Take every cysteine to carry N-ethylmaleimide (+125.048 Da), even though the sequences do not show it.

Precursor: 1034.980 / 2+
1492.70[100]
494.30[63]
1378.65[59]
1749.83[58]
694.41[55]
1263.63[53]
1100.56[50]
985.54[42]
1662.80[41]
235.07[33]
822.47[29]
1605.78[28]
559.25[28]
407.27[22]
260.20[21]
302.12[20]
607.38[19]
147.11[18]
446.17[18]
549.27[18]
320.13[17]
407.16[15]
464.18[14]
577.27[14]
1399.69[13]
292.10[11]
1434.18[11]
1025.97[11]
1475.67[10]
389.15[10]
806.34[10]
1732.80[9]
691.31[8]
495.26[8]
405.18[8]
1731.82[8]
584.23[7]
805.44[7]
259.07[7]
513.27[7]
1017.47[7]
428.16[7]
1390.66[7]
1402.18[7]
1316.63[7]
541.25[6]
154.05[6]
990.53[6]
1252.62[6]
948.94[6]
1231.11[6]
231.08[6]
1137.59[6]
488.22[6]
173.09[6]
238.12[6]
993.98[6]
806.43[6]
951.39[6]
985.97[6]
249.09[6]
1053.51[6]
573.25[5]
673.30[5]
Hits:
1) ATM(+15.99)SGLNDYDYQSLSFLK	firm
Backbone bonds with an ion: 16 of 17 | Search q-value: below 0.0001 | Source protein: Nuclear pore complex protein Nup154 (Nup154, Q9V463) | Protein's organism: Drosophila melanogaster | Precursor neutral mass: 2067.945 Da
Annotated peaks: y1 at 147.11 | y2 at 260.20 | y3 at 407.27 | y4 at 494.30 | y5 at 607.38 | y6 at 694.41 | y7 at 822.47 | y8 at 985.54 | y9 at 1100.56 | y10 at 1263.63 | y11 at 1378.65 | y12 at 1492.70 | y13 at 1605.78 | y14 at 1662.80 | y15 at 1749.83 | y16(2+) at 948.94 | b2 at 173.09 | b3 at 320.13 | b4 at 407.16 | b5 at 464.18 | b6 at 577.27 | b7 at 691.31 | b8 at 806.34 | y7-17 at 805.44 | y12-17 at 1475.67 | y15-18 at 1731.82 | y15-17 at 1732.80 | b3-18 at 302.12 | b4-18 at 389.15 | b5-18 at 446.17 | b6-64 at 513.27 | b6-18 at 559.25 | b7-18 at 673.30 | b9-18 at 951.39 | a6 at 549.27 | prec-18(2+) at 1025.97 | int TM(+15.99)-18 at 231.08 | int M(+15.99)S at 235.07 | int TM(+15.99) at 249.09 | int M(+15.99)SG at 292.10 | int M(+15.99)SGL at 405.18

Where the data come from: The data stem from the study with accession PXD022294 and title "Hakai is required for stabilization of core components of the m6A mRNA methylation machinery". Organism: Drosophila melanogaster. Sample conditions: strain: S2R+; material: cells; genotype: control knockdown (lacZ dsRNA). Proteins were subjected to digestion with trypsin. Mass spectrometer: Q Exactive Plus. Fragmentation method: HCD.